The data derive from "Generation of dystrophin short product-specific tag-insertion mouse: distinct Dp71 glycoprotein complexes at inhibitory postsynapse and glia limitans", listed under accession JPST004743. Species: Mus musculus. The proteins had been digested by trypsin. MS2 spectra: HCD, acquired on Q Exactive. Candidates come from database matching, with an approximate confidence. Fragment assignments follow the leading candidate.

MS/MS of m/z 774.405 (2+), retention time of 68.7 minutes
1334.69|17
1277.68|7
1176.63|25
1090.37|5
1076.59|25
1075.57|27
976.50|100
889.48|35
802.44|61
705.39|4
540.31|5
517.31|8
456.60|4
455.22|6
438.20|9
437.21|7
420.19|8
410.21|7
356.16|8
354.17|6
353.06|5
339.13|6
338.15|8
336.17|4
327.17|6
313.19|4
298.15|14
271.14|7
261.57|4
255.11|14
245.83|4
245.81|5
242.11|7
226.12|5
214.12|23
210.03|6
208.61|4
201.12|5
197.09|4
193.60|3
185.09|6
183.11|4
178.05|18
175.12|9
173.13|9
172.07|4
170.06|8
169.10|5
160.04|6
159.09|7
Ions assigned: y(4) (517.31), y(6) (705.39), y(7) (802.44), y(8) (889.48), y(9) (976.50), y(10) (1075.57), y(11) (1176.63), y(12) (1277.68), y(13) (1334.69), b(2) (214.12), b(3) (271.14), b(2)-NH3 (197.09), b(4)-H2O (354.17), b(5)-H2O (455.22), int NG (172.07), int TV-CO (173.13), int TV-H2O (183.11), int SP (185.09), int TV (201.12)
Sequence: VNGTTVSSPSTSLQR[Methyl]
Confidence in the match: 35%